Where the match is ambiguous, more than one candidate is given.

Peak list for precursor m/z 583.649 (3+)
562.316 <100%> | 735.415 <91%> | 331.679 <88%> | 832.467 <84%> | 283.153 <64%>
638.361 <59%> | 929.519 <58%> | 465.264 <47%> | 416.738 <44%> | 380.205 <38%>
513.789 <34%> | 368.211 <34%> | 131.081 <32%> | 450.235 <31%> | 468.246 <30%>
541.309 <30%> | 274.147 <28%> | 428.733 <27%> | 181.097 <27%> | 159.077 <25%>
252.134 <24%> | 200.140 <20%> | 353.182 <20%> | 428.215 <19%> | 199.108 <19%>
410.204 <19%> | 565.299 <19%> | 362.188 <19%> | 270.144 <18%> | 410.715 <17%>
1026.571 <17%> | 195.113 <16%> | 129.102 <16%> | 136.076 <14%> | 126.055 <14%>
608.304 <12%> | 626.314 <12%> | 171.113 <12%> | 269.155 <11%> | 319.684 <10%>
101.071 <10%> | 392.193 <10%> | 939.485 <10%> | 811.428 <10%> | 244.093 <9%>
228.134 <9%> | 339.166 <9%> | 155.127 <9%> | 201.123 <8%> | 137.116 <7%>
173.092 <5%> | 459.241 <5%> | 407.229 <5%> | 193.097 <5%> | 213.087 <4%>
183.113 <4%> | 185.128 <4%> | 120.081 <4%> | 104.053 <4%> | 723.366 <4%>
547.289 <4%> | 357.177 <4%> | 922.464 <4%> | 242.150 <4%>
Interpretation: SAPTAPTPPPPPPPATPR, 0.99
Modified residues: none
Molecular formula: C80H125N21O23
Calculated mass: 1747.9257 Da
Share of listed intensity explained: 64%
Bonds covered: 10 of 17
Precursor neutral mass: 1747.925 Da
Order taken from the database: S1-A2, P3-T4, P6-T7, P14-R18
Peak annotations: a2 = 131.081, b2 = 159.077, int. PT-CO = 171.113, int. TA = 173.092, int. PT-H2O = 181.097, int. PP = 195.113, int. PT = 199.108, a3 = 228.134, int. APT-H2O = 252.134, int. APT = 270.144, y6^2 = 319.684, b4-H2O = 339.166, b4 = 357.177, y7^2 = 368.211, b5-H2O = 410.204, y8^2 = 416.738, b5 = 428.215, y9^2 = 465.264, int. PTAPT = 468.246, y10^2 = 513.789, y5 = 541.309, y11^2 = 562.316, int. PTAPTP = 565.299, b7-H2O = 608.304, b7 = 626.314, y6 = 638.361, b8 = 723.366, y7 = 735.415, y8 = 832.467, y9 = 929.519, y10 = 1026.571

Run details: Origin (species): Homo sapiens. Experimental condition: material: cells; strain: 143B.TK- and its rho0 derivative (mixed); method: SILAC labelling, Q Exactive; silac mix: rho0 cells versus parental 143B.TK- cells. The proteins underwent trypsin digestion. Note that fragmentation was by HCD.